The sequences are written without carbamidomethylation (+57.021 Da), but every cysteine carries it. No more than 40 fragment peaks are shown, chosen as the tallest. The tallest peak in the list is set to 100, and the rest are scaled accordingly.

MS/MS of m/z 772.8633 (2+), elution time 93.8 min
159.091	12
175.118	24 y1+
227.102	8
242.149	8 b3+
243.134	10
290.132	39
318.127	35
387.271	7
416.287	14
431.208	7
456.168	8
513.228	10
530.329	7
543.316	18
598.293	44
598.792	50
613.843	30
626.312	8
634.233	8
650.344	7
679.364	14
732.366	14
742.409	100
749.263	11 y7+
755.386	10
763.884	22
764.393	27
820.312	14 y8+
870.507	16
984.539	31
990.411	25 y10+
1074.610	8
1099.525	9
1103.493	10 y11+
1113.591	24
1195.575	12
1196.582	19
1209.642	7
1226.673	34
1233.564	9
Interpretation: ALGAELGIAN[Deamidated]DGDGDR (0.90)
Molecular formula: C62H101N19O27
Theoretical neutral mass: 1543.7114 Da
Explained intensity: 12%
Backbone bonds with an ion: 6 of 15
From protein: Phosphoglucomutase/phosphomannomutase (pmu, O66791)
Order taken from the database: A1-G3, A4-E5, G7-I8, N10-D15

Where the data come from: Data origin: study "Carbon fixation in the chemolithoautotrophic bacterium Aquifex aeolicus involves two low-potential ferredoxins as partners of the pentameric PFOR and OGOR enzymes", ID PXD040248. The sample is from Aquifex aeolicus. Conditions of this sample: strain: VF5; material: cells; medium: SME mineral medium with thiosulfate under H2/CO2; time: late exponential phase; extract: total protein extract (5% SDS), S-Trap digestion. Protein cleavage by trypsin. Spectra were acquired by HCD fragmentation; the instrument was Q Exactive.